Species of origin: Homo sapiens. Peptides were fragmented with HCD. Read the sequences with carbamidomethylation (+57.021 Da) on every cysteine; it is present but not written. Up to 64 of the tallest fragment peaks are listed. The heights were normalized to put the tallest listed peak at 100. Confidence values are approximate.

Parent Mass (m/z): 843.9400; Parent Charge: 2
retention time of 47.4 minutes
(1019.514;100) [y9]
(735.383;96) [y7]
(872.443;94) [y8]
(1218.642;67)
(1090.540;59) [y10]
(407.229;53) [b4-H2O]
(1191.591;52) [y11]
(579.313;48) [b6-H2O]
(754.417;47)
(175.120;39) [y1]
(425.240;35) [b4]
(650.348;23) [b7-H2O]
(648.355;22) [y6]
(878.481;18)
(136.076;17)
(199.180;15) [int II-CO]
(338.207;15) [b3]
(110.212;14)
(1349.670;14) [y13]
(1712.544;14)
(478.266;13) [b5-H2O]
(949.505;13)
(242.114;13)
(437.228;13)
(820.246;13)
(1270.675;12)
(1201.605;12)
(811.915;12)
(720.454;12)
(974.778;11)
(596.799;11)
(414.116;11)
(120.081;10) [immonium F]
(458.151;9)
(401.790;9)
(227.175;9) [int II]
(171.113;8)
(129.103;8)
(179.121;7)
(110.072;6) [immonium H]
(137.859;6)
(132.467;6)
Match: [Gln->pyro-Glu]-QIISATAFHSSMALAR 0.99
Chemical formula: C74H119N21O22S
Calculated monoisotopic mass: 1685.8559 Da
Explained intensity: 66%
Cleavages seen: 9 of 15
Protein's organism: Homo sapiens
Observed mass: 1685.865 Da